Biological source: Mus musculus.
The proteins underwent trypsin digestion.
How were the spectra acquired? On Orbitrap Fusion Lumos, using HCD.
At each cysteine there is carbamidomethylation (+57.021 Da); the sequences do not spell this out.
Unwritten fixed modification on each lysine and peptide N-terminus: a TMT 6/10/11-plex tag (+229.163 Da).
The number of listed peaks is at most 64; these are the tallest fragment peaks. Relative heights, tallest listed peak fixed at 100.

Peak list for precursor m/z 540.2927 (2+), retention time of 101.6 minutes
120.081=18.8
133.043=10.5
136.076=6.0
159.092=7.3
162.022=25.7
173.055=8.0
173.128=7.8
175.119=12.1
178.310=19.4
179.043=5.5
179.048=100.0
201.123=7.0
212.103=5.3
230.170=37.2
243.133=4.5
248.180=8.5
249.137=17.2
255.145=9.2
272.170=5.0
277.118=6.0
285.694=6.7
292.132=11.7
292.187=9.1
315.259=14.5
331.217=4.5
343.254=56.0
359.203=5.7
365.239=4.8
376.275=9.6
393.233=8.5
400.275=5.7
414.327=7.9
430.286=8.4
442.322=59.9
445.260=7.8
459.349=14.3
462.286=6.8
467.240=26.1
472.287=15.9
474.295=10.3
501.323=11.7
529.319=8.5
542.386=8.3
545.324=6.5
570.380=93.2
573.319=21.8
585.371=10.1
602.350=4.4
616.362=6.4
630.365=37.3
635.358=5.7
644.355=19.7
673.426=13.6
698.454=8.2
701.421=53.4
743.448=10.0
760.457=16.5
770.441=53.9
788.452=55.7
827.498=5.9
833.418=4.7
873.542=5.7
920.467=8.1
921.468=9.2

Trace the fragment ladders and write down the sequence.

Converting the precursor at m/z 540.2927 (2+) to neutral mass gives 1078.571 Da.

The b series is read from the N-terminus and starts from a proton (1.007):
b1 343.254: +342.247 = L/I with the terminal +229.16
b2 442.322: +99.068 = V
b3 570.380: +128.058 = Q
b4 701.421: +131.041 = M
b5 788.452: +87.031 = S
MH+ less water exceeds the last b ion by 273.12, corresponding to a gap that fits C(+57.02) + L/I, or S + W (order open)

So far the sequence reads LVQMS[273.12], with masses in place of the unread parts. Read L as L or I.

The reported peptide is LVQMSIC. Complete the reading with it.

IC(cam) weighs 273.115, for the gap of 273.12.
The peptide's calculated mass is 1078.572 Da.

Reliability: 0.99
What each peak is: imm C(cam) = 133.04 | internal SI-CO = 173.13 | y1 = 179.05 | internal SI = 201.12 | intact tag = 230.17 | y2 = 292.13 | a1 = 315.26 | b1 = 343.25 | a2 = 414.33 | b2 = 442.32 | a3 = 542.39 | b3 = 570.38 | a4 = 673.43 | b4 = 701.42 | a5 = 760.46 | b5-H2O = 770.44 | b5 = 788.45